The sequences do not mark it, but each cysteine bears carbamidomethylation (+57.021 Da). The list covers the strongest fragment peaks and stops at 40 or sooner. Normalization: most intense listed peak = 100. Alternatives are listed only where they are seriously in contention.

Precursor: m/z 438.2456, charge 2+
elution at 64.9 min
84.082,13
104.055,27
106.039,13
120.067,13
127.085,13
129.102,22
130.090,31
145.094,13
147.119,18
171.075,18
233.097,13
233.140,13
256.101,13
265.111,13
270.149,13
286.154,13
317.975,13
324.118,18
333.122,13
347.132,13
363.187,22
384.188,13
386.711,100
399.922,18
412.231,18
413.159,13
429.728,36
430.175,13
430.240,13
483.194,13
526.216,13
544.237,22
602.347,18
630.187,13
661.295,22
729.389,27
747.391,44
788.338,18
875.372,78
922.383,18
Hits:
* KGDIVSEK (confidence 90%)
Molecular formula: C37H66N10O14 | Calculated monoisotopic mass: 874.4760 Da | Precursor error: +0.7 ppm | Cleavages seen: 3 of 7 | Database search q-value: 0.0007 | Organism: Helicobacter pylori | Order not shown by the fragments: G2-V5, S6-E7
Ion assignments: 84.082 -> imm(K-NH3); 129.102 -> y1-H2O; 130.090 -> y1-NH3; 363.187 -> y3; 429.728 -> p-NH3²⁺; 729.389 -> b7; 747.391 -> y7

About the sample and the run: Conditions of this sample: organism: Helicobacter pylori. Protein digestion was performed with trypsin.